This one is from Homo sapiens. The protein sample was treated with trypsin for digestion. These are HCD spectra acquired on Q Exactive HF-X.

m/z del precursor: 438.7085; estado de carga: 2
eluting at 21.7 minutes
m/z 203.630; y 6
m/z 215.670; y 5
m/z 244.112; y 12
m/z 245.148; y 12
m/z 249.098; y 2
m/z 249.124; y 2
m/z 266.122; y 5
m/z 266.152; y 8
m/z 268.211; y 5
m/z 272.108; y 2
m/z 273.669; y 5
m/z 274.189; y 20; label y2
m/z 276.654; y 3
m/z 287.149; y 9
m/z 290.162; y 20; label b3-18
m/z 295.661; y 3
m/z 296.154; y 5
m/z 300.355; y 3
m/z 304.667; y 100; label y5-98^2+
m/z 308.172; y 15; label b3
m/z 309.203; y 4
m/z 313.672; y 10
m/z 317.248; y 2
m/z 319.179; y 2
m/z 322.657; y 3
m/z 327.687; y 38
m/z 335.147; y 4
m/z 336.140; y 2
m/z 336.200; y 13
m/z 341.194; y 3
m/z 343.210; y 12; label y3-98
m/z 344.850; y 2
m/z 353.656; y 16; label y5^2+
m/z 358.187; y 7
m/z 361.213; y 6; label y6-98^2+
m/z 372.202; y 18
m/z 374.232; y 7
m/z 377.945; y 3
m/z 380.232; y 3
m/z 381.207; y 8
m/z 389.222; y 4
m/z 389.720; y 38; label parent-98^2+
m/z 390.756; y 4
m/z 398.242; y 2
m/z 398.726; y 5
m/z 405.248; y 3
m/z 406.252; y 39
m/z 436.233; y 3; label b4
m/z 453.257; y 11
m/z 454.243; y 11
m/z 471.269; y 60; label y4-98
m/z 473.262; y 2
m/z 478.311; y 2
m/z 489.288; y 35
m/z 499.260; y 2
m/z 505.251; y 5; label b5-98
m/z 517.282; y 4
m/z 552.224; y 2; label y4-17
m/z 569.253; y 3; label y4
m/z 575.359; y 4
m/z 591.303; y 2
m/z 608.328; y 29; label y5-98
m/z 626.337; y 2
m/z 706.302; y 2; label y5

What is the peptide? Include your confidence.
GLHQS[Phospho]VR
Reliability: 99%

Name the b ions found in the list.
b3 and b4.

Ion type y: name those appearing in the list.
y2, y4 and y5.

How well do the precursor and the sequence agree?
Expected m/z 438.7080; deviation +1.1 ppm.